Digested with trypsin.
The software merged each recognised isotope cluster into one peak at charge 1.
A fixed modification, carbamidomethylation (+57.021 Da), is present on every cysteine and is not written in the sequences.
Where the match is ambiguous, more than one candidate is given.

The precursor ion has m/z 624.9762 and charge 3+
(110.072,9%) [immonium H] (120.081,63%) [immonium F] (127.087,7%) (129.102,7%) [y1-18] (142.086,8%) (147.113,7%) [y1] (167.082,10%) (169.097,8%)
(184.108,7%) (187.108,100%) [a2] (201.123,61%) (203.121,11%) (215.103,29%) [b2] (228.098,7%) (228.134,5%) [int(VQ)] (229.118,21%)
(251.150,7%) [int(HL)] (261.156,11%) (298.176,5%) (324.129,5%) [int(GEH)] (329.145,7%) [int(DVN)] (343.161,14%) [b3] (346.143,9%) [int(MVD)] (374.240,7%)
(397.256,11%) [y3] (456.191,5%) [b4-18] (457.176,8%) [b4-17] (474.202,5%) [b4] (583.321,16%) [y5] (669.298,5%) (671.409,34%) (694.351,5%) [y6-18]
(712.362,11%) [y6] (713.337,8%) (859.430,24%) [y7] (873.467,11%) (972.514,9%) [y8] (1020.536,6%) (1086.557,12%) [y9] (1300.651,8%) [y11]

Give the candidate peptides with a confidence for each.
DVQMVDVNLFEGEHLK
Reliability: 99%
Alternative assignments: none

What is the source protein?
Glutathione S-transferase GST epsilon12 (A0A5Q0TZH2, Spodoptera frugiperda), residues 28 to 43 (shared; other genes: 1).

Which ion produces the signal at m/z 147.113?
It is y1 at m/z 147.113: the last residue (K), charge 1+.